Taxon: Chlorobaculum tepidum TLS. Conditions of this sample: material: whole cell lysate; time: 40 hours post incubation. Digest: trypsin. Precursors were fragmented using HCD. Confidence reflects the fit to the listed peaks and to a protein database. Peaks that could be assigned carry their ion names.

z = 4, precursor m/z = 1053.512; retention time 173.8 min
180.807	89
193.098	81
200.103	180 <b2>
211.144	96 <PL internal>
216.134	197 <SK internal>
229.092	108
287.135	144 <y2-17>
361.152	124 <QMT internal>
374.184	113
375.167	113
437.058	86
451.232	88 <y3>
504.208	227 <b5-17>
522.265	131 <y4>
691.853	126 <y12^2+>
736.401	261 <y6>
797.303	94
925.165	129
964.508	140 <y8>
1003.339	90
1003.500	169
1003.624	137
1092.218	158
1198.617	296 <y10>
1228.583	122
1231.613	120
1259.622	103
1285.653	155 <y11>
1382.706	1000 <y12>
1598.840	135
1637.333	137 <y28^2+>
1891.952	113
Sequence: QAGYTGQMTPLEEGVRDYVQNYLSKPSPHLDTLAFER
Match probability: 90%
Modifications: none; Molecular formula: C186H284N50O60S; Cleavages seen: 9 of 36; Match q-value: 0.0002; Measured neutral mass: 4210.019 Da; Residues whose order the peaks leave open: Q1-A2, G3-T9, P10-K25, P28-H29, L30-D31, T32-L33, F35-R37